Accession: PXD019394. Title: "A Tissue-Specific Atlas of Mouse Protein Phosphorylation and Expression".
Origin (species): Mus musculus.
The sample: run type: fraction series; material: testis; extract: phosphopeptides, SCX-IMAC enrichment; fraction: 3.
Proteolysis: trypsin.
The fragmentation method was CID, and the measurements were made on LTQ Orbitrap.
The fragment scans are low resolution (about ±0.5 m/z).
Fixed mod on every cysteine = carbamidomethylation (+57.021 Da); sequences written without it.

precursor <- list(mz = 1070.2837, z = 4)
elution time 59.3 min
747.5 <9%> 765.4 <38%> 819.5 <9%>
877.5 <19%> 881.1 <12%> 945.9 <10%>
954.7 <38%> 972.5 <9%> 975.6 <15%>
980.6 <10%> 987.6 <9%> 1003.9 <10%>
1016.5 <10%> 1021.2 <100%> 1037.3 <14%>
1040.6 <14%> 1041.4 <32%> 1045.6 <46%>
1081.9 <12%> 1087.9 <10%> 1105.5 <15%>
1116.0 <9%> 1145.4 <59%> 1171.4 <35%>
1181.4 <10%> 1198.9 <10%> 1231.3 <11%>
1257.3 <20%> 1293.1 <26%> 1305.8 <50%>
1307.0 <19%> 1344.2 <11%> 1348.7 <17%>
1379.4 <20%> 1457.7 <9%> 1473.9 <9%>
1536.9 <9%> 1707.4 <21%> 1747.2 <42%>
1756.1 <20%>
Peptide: SQSPS(ph)PPPLPEDLEKAPVVLQPEQIVSEEET(ph)PPPLLTK picked at isotope +2 [0.30]; else SQS(ph)PSPPPLPEDLEKAPVVLQPEQIVSEEET(ph)PPPLLTK picked at isotope +2 [0.25]; else SQSPS(ph)PPPLPEDLEKAPVVLQPEQIVS(ph)EEETPPPLLTK picked at isotope +2 [0.15]; else SQS(ph)PSPPPLPEDLEKAPVVLQPEQIVS(ph)EEETPPPLLTK picked at isotope +2 [0.10]; else something else [0.20]
Too few site-determining ions to place the modification firmly.
Labelled peaks (first sequence):
mz,ion
747.5,y(7)-H2O
765.4,y(7)
881.1,y(15) 2+
975.6,b(18) 2+
1045.6,precursor-H3PO4 4+
1081.9,b(20) 2+
1145.4,b(22)-H3PO4 2+ or b(21) 2+
1379.4,b(25) 2+
1473.9,y(26)-H2O 2+
1536.9,b(28) 2+
1707.4,b(31)-H3PO4 2+
1747.2,b(31)-H2O 2+
1756.1,b(32)-H3PO4 2+ or b(31) 2+